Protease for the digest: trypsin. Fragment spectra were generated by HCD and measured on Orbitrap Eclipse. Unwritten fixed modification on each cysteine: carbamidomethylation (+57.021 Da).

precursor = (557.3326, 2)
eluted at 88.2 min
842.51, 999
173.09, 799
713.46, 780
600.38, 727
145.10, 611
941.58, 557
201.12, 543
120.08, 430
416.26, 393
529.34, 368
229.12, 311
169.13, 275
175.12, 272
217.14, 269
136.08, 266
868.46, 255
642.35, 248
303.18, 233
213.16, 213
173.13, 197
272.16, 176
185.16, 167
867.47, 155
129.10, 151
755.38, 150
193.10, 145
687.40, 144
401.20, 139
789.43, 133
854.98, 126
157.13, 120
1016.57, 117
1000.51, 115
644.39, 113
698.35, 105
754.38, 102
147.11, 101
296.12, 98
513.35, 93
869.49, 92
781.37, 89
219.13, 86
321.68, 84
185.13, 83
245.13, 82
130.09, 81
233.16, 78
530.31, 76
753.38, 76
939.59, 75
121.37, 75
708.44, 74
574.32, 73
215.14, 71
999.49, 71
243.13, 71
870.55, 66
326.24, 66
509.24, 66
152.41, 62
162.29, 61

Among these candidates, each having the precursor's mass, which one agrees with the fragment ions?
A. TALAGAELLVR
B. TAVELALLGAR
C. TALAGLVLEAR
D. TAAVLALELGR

The answer is TAVELALLGAR, option B.

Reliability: 99%
Interpreted peaks: 145.10 a2, 157.13 internal-LA-28, 173.09 b2, 175.12 y1, 185.13 internal-LA, 201.12 internal-VE-28, 215.14 internal-EL-28, 229.12 internal-VE, 243.13 internal-EL, 272.16 b3, 303.18 y3, 401.20 b4, 416.26 y4, 529.34 y5, 600.38 y6, 713.46 y7, 842.51 y8, 941.58 y9